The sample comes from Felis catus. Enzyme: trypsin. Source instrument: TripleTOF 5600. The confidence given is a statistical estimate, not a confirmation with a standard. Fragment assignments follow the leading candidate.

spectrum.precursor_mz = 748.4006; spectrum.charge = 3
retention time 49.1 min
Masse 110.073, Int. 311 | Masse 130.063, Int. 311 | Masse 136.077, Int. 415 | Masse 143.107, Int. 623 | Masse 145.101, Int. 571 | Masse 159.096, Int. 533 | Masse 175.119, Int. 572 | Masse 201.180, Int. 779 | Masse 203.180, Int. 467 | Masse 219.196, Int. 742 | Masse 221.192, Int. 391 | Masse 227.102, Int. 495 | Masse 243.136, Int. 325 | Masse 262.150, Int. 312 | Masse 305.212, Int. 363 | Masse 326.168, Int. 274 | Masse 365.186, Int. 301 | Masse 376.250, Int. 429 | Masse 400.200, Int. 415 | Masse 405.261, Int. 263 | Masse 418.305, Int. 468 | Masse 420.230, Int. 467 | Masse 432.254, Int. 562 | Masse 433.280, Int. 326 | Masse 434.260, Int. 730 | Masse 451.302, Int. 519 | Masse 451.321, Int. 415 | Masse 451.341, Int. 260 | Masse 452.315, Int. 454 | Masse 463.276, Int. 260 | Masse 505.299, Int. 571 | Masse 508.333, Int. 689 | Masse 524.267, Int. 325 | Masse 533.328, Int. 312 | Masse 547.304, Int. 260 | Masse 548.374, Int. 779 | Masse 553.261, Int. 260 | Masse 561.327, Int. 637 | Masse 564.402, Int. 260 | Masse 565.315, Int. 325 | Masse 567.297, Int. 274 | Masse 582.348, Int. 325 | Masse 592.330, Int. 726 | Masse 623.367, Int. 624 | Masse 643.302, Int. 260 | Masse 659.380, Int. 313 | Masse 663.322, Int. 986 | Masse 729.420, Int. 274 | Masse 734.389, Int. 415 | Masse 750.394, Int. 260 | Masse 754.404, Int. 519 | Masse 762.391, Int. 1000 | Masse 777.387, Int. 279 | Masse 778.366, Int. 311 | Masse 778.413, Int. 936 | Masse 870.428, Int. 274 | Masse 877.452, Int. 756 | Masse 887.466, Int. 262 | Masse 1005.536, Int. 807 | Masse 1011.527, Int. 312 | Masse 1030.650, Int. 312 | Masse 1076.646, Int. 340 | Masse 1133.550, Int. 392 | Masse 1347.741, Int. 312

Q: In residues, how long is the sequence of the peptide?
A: It has 15 residues.

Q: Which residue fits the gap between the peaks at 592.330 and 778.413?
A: Peak-to-peak difference 186.083; matches tryptophan (W), residue mass 186.079.

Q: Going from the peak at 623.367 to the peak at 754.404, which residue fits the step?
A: A residue mass of 131.040, that of methionine (M), matches the observed gap of 131.037.

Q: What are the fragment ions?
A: tag ion = 305.212, b1 = 376.250, y1 = 451.321, b2 = 463.276, y2 = 508.333, y8-NH3²⁺ = 547.304, b3 = 592.330, y3 = 623.367, y4 = 754.404, b4 = 778.413, b6 = 1005.536, y7 = 1011.527

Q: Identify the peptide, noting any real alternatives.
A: (+304.21)-ASEWVQQVSGLMDGK(+304.21) - 99%